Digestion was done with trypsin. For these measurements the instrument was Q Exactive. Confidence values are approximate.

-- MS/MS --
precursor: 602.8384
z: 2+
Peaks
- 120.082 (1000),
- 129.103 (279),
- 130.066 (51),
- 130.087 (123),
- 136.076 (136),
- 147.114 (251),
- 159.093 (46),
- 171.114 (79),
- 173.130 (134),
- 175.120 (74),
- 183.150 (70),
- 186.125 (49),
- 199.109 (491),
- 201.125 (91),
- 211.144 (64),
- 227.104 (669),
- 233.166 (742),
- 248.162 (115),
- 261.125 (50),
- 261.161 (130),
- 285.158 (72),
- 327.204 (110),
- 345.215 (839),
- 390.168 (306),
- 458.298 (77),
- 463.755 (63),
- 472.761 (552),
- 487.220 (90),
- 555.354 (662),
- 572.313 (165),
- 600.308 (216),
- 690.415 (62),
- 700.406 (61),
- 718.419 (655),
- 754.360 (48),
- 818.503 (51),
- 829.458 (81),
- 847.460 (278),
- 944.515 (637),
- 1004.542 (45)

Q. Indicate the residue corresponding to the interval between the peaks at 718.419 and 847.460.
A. The peaks are 129.041 apart, matching glutamate (E) with residue mass 129.043.

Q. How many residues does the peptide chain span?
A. It has 10 residues.

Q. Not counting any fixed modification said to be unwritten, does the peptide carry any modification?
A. The answer is no.

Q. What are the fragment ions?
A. 147.114 -> y1 +K, 248.162 -> y2 +T, 345.215 -> y3 +P, 458.298 -> y4 +L, 555.354 -> y5 +P, 718.419 -> y6 +Y, 847.460 -> y7 +E, 944.515 -> y8 +P, 472.761 -> y8²⁺, 261.161 -> b2 +LF, 129.103 -> y1-H2O, 130.087 -> y1-NH3, 327.204 -> y3-H2O, 700.406 -> y6-H2O, 829.458 -> y7-H2O, 463.755 -> y8-H2O²⁺, 233.166 -> a2, 171.114 -> PT-CO internal, 183.150 -> PL-CO internal, 199.109 -> PT internal, 211.144 -> PL internal, 227.104 -> PE internal, 261.125 -> YP internal, 390.168 -> PEY internal, 487.220 -> PEYP internal, 600.308 -> PEYPL internal, 120.082 -> immonium F, 136.076 -> immonium Y

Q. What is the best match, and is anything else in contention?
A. LFPEYPLPTK
Estimated confidence: 0.99
Not ruled out: n/a

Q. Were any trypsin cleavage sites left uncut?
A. It has none.

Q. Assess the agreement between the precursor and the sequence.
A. The m/z should be 602.8343 in theory, so the error is +6.9 ppm.